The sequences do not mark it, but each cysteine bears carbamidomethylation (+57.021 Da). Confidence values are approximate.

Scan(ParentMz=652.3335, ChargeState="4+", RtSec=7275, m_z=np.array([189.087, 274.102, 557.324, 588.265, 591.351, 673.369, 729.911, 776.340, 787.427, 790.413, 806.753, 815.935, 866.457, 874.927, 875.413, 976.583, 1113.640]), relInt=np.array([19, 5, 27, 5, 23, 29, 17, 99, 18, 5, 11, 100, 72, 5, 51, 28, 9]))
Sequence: STGDKTADVTGDLTMHGVTKPVTFK (prob. 0.90)
Modifications: none
Elemental formula: C112H184N30O39S
Theoretical neutral mass: 2605.3058 Da
Bond coverage: 10 of 24
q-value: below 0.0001
Peak assignments:
y15^2	815.935
b8	776.340
y16^2	866.457
b9	875.413
y12^2	673.369
y9	976.583
y10^2	557.324
y5	591.351
b2	189.087
y14^2	787.427
y13^2	729.911
y23^3	806.753
y10	1113.640
internal TGD	274.102

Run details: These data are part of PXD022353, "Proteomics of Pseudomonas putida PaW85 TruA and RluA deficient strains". Organism(s): Pseudomonas putida KT2440. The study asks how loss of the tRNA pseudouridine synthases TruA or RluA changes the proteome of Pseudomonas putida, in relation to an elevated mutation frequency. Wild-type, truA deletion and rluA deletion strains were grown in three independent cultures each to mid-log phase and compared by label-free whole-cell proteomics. Experimental condition: strain: PaW85 (KT2440 isogenic); material: whole cells; genotype: truA deletion; medium: M9 glucose + casamino acids; time: mid-log phase. Peptides were produced with trypsin as the protease. Acquired on LTQ Orbitrap XL.